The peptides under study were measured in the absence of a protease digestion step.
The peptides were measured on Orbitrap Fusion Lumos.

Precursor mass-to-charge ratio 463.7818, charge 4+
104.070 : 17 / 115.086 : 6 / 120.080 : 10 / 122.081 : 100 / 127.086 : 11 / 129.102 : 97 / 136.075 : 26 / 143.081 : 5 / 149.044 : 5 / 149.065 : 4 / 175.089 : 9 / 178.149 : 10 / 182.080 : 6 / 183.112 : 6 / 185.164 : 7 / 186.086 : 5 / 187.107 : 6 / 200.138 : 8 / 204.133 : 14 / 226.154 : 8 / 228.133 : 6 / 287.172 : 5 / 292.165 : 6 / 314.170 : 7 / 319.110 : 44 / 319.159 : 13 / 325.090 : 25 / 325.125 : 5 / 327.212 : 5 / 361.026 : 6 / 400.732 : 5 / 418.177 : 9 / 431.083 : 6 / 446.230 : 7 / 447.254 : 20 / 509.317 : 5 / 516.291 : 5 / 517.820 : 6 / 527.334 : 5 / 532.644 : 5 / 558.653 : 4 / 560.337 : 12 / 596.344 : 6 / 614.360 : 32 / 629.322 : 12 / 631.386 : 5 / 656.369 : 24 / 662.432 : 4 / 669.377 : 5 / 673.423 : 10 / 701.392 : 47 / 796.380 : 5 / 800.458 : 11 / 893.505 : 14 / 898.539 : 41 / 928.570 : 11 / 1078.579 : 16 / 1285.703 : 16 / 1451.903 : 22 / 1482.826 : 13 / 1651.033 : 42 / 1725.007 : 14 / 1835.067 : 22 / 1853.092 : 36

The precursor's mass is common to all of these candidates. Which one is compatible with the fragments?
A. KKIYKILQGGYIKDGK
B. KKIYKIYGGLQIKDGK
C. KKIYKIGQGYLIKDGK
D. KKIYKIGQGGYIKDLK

Answer: C
Per candidate, the matched b and y ions number 9 for A, 9 for B, 11 for C and 7 for D.

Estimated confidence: 0.99
Peak annotations: {"y2": 204.133, "y3": 319.159, "y4": 447.254, "y5": 560.337, "y6": 673.423, "y8": 893.505, "y10": 1078.579, "y11++": 596.344, "y13": 1482.826, "y14+++": 532.644, "b2++": 129.102, "y2-NH3": 187.107, "immonium Y": 136.075}